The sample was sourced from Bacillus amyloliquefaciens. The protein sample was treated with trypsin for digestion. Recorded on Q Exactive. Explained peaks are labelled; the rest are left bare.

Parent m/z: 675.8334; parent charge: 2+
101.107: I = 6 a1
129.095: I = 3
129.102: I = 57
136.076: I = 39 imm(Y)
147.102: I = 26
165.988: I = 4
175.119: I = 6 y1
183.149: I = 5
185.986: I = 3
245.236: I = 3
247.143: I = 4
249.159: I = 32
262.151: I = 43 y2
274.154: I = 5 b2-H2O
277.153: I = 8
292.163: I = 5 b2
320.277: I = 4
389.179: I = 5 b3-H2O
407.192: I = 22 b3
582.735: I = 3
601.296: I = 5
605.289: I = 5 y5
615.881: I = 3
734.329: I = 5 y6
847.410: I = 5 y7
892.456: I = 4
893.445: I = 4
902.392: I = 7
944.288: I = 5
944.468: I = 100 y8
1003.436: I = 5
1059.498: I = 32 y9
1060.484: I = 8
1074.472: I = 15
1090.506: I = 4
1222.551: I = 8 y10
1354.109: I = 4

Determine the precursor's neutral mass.
1349.652 Da, where the mass equals 2 times (m/z − 1.00728).

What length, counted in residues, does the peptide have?
A total of 11 residues.

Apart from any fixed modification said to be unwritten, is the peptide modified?
Modifications to report: none.

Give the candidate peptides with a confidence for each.
KYDPLEVEDSR
P(correct): 99%

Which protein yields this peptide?
Polyamine aminopropyltransferase (speE, A0AAP7N9K9), residues 237 to 247.